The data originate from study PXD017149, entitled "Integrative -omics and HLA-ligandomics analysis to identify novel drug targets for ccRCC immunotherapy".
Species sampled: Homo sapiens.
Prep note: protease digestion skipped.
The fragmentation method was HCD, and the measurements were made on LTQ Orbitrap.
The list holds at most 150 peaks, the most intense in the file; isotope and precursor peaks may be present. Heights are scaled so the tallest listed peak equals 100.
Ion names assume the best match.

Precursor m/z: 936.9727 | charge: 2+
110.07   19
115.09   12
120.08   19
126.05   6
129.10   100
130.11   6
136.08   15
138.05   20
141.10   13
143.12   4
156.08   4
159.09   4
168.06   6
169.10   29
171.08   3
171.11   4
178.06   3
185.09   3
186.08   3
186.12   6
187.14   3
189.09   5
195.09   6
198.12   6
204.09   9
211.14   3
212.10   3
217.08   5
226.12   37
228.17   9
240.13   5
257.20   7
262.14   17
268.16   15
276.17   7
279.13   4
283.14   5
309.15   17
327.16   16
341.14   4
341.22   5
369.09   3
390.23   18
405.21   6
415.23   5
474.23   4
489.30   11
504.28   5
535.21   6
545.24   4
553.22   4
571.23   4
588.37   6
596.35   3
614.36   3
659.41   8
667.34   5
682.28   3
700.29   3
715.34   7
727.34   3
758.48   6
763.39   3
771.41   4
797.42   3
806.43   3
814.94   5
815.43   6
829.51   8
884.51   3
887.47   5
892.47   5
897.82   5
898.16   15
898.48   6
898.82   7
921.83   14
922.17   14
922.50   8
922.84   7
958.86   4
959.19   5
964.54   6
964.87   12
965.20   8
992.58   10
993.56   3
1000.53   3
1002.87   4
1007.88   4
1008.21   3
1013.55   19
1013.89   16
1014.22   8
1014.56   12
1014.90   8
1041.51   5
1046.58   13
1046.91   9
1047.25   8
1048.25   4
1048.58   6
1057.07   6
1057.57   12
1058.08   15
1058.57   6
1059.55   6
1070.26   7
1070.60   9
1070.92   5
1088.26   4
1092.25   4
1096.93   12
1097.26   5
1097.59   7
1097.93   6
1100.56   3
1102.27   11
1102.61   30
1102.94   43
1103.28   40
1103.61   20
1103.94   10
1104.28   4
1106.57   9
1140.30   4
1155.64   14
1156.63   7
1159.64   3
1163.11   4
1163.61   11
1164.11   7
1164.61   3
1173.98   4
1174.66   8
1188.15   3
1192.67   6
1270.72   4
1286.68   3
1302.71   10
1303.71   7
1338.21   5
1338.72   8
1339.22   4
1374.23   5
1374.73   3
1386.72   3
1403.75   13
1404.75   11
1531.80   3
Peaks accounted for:
F immonium: 120.08
Y immonium: 136.08
a2: 217.08
y2: 262.14
y3: 390.23
y4: 489.30
b5-H2O: 553.22
b5: 571.23
y5: 588.37
y6: 659.41
b6-H2O: 700.29
y7: 758.48
y14++: 814.94
y14++ isotope: 815.43
y8: 829.51
y9: 992.58
y10: 1155.64
y10 isotope: 1156.63
y11: 1302.71
y11 isotope: 1303.71
y12-NH3: 1386.72
y12: 1403.75
y12 isotope: 1404.75
y13: 1531.80
Assignment: EDPQTFYYAVAVVKKD [almost certain]
Chemical formula: C87H129N19O27; Monoisotopic mass: 1871.9305 Da; From protein: Serotransferrin (TF, P02787); Residues: 108-123; Organism: Homo sapiens; Observed mass: 1871.931 Da; Stretches of unproven order: E1-D2, K15-D16